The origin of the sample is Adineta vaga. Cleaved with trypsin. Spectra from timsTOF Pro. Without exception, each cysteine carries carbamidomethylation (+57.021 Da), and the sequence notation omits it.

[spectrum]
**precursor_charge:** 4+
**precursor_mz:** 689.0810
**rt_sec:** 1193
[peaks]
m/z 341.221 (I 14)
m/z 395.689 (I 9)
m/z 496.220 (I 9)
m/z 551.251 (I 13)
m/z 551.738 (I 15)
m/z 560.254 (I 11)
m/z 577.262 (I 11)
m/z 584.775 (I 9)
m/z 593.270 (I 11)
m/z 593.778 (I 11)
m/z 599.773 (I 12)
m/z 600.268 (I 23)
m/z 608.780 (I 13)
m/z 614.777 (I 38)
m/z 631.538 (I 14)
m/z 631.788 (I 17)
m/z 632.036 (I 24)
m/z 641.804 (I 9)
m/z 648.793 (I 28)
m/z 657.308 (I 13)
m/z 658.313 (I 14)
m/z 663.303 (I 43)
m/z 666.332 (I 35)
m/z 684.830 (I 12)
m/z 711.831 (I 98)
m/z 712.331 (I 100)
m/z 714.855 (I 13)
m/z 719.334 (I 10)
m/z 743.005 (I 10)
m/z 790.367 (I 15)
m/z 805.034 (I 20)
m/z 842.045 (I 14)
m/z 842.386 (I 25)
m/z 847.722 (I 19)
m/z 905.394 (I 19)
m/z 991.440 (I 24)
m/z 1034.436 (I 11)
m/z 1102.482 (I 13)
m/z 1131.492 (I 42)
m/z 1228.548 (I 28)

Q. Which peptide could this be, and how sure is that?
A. {"VIQWATHHKDDPPPPEDDENREK": "confident"}

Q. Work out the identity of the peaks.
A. 712.33 -> y12 2+ 13C | 711.83 -> y12 2+ | 663.30 -> y11 2+ | 1131.49 -> y9 | 614.78 -> y10 2+ | 666.33 -> b11 2+ | 1228.55 -> y10 | 805.03 -> y20 3+ | 847.72 -> y21 3+ | 905.39 -> y7 | 790.37 -> y6 | 341.22 -> b3 | 658.31 -> y5-NH3 | 714.86 -> b12 2+ | 684.83 -> prec-NH3 4+ | 1034.44 -> y8 | 743.01 -> y19 3+ | 719.33 -> y18 3+ | 395.69 -> y6 2+

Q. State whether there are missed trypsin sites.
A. Number missed: 2, directly after K9 and R21.

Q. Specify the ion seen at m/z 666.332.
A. The ion b11 2+ gives the peak at m/z 666.332; it corresponds to the first 11 residues (VIQWATHHKDD), charge 2+.